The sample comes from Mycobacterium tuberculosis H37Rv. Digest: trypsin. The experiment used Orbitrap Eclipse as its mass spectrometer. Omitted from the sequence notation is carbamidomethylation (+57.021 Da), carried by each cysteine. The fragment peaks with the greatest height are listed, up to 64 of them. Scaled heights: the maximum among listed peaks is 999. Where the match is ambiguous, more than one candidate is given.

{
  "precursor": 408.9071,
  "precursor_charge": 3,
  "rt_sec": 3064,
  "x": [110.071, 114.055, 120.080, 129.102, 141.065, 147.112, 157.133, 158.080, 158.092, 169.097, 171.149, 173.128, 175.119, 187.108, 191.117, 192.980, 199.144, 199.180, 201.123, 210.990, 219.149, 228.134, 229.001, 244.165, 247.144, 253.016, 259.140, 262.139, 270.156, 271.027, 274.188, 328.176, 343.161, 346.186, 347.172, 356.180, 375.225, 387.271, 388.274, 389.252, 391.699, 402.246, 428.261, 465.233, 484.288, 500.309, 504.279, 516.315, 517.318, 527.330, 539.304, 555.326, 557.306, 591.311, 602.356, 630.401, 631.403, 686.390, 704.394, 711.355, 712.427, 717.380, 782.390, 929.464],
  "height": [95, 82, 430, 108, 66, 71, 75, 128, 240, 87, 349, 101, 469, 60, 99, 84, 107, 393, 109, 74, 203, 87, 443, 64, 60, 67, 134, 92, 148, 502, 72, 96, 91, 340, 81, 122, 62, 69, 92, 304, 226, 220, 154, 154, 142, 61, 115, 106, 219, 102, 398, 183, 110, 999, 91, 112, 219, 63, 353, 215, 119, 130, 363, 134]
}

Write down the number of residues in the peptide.
Peptide length = 11 residues.

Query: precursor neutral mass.
1223.699 Da; that is (m/z − 1.00728) times 3.

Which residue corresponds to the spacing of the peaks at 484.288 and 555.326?
The residue matching the gap of 71.038 is alanine (A), residue mass 71.037.

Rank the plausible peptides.
RVVEALEGPVR
Conf.: 0.99

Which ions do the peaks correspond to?
b2-NH3²⁺ (120.080) | y1-NH3 (158.092) | y1 (175.119) | y2 (274.188) | y4 (428.261) | b4 (484.288) | a5 (527.330) | b5 (555.326) | y5 (557.306)
Probable second peptide in the scan: LLSDITR, charge 2, m/z 409.24; its peaks: y3 (389.252) | y4 (504.279) | y5 (591.311) | y6 (704.394)